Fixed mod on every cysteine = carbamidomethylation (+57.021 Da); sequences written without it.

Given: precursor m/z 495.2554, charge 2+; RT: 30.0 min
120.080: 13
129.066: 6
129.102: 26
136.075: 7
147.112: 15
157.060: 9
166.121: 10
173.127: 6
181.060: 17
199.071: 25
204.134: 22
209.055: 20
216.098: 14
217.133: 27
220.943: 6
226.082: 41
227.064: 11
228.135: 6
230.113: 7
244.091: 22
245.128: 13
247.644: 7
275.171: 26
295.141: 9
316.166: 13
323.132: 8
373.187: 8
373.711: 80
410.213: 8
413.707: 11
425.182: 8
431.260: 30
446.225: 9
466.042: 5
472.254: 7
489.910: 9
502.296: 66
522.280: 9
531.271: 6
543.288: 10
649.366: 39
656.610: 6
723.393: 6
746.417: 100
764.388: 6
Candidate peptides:
1. ENPFAGVAGK, high
Formula: C44H68N12O14
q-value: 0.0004
Protein: Pre-mRNA-splicing factor SLU7 (sluh-7, Q21278)
Position in protein: 269-278
Protein's organism: Caenorhabditis elegans
Observed mass: 988.496 Da
Order not fixed by the main ion series: E1-N2, G6-V7
Annotation: 120.080: imm. F; 129.066: internal-AG; 129.102: y1-H2O; 147.112: y1; 204.134: y2; 216.098: a2; 217.133: internal-PF-CO; 226.082: b2-H2O; 227.064: b2-NH3; 228.135: internal-AGV; 244.091: b2; 245.128: internal-PF; 275.171: y3; 316.166: internal-PFA; 323.132: b3-H2O; 373.187: internal-PFAG; 373.711: y8++; 431.260: y5; 472.254: internal-PFAGV; 502.296: y6; 543.288: internal-PFAGVA; 649.366: y7; 746.417: y8

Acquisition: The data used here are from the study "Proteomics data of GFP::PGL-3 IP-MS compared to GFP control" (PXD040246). The biological source of the sample is Caenorhabditis elegans. Digested with trypsin. Spectra were acquired by HCD fragmentation; the instrument was Orbitrap Exploris 480.